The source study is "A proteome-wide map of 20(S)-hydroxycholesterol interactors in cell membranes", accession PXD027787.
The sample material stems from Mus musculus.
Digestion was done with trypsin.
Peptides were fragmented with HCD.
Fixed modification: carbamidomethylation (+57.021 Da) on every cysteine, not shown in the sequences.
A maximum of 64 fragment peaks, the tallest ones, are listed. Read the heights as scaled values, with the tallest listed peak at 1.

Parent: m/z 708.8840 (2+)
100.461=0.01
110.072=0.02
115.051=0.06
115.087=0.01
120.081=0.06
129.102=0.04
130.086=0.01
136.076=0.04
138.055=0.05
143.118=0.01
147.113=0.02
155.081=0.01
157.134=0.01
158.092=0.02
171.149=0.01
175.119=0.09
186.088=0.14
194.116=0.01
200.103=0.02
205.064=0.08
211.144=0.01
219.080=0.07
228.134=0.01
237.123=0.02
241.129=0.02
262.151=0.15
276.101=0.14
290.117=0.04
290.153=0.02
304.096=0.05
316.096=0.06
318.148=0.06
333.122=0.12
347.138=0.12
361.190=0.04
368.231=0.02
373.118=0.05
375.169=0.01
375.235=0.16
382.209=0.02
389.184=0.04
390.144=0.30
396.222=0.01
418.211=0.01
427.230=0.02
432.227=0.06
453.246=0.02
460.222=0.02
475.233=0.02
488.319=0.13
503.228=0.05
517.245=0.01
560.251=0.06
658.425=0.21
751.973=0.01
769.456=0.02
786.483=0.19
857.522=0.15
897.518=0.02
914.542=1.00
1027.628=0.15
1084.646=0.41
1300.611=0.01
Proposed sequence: [+43.0058]-AAM[+15.9949]GLGAQGLILSR
Confidence: strong
PTMs: carbamylation on the N-terminus and oxidation on M3 | Molecular formula: C59H105N19O19S | Theoretical neutral mass: 1415.7555 Da | Precursor error: -1.4 ppm | Share of listed intensity explained: 80% | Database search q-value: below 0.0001 | Protein match: 2-hydroxyacyl-CoA lyase 2 (Ilvbl, Q8BU33) | Species: Mus musculus | Precursor neutral mass: 1415.753 Da | Residues whose order the peaks leave open: G9-L10
Annotated peaks: 914.542 y9 | 1084.646 y11 | 390.144 b4 | 658.425 y6 | 786.483 y7 | 375.235 y3 | 857.522 y8 | 262.151 y2 | 1027.628 y10 | 186.088 b2 | 276.101 internal AM[+15.9949]G | 488.319 y4 | 333.122 b3 | 175.119 y1 | 205.064 internal M[+15.9949]G | 219.080 internal AM[+15.9949] | 115.051 b1 | 318.148 internal M[+15.9949]GL | 560.251 b6 | 503.228 b5 | 389.184 internal AM[+15.9949]GL | 897.518 y9-NH3 | 158.092 a2 | 475.233 a5 | 769.456 y7-NH3 | 200.103 internal AQ | 228.134 internal GLG | 375.169 internal M[+15.9949]GLG